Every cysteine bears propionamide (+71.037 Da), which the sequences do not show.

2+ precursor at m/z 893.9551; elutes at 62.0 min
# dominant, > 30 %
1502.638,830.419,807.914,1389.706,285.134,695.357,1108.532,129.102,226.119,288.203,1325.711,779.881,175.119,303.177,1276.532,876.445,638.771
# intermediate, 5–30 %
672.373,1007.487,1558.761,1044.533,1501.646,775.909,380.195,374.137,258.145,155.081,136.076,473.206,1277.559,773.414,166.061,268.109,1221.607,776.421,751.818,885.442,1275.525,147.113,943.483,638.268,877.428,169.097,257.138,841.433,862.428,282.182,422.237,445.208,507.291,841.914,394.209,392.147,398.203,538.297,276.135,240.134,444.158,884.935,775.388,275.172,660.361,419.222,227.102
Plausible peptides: {"ATPGAPALTSM[+15.9949]TPTAVER": "fairly high, 90%"}
Monoisotopic mass: 1785.8931 Da
Precursor error: +1.4 ppm
Backbone bonds with an ion: 8 of 17
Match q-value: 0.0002
Protein: Protein HIRA (HIRA, P54198)
Taxon: Homo sapiens
Measured neutral mass: 1785.896 Da
Order taken from the database: A1-T2, P3-A5, P6-A7, S10-M11, P13-E17
What each peak is: 155.081 [b2-H2O], 175.119 [y1], 226.119 [internal PGA], 240.134 [internal APA], 282.182 [internal PAL], 380.195 [b5-H2O], 394.209 [internal PGAPA], 398.203 [b5], 507.291 [internal PGAPAL], 672.373 [y6], 695.357 [y13²⁺], 773.414 [y7], 775.909 [y16-CH4SO²⁺], 807.914 [y16²⁺], 885.442 [precursor-NH3²⁺], 943.483 [y9-CH4SO], 1007.487 [y9], 1044.533 [y10-CH4SO], 1108.532 [y10], 1221.607 [y11], 1325.711 [y13-CH4SO], 1389.706 [y13]

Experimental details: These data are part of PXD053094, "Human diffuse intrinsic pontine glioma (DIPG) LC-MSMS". Species of origin: Homo sapiens. Whole-cell lysates of DIPG cells immunoprecipitated with anti-Flag affinity gel, eluates run on SDS-PAGE, Coomassie-stained bands excised, in-gel digested and analysed by LC-MS/MS on a Q Exactive HF; database search against human UniProt at 1% FDR. Recorded for this sample: material: anti-Flag immunoprecipitate from whole-cell lysate; extract: Flag affinity pull-down, SDS-PAGE gel bands. Digest: trypsin. Instrument = Q Exactive HF; fragmentation = HCD.